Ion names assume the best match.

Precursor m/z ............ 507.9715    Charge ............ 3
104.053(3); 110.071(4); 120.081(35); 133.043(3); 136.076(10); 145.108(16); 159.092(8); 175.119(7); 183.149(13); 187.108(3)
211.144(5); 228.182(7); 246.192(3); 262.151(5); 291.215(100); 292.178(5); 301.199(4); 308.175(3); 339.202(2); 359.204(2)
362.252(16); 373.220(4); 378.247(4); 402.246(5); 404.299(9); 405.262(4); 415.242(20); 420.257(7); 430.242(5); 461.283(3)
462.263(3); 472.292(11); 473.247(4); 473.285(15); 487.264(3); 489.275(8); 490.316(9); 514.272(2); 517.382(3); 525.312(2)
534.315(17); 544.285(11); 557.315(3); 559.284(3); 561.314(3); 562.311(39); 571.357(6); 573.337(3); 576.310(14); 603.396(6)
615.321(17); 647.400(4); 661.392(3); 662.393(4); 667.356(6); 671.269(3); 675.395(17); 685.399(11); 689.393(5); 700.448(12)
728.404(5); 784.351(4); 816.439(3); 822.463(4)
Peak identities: y1 +K[iTRAQ4plex] (291.215); y2 +A (362.252); y3 +Q (490.316); y4 +I (603.396); y5 +P (700.448); b2 +[iTRAQ4plex]-GV (301.199); b3 +N (415.242); b4 +F (562.311); b5 +L (675.395); b6 +F (822.463); y3-17 (473.285); y7-17^2 (472.292); a4 (534.315); a5 (647.400); int. PI-28 (183.149); int. PI (211.144); int. PIQ (339.202); imm F (120.081); whole tag (145.108)
First choice: [iTRAQ4plex]-GVNFLFPIQAK[iTRAQ4plex], probability 99%
PTMs: an iTRAQ 4-plex tag on the N-terminus and an iTRAQ 4-plex tag on K11
Chemical formula: C68[13C]6H116N16[15N]2O16
Monoisotopic mass: 1520.8959 Da
Bond coverage: 9 of 10
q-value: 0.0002
Protein match: Nucleolar RNA helicase 2 (Ddx21, Q9JIK5)
Observed mass: 1520.893 Da
Residues whose order the peaks leave open: G1-V2

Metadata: This one is from Mus musculus. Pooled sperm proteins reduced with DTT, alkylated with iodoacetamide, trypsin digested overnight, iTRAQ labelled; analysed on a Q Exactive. Sample details: material: sperm; itraq mix: Cmtm4 knockout and wild type. The peptides result from digestion with trypsin. Measurements were performed with Q Exactive as the instrument.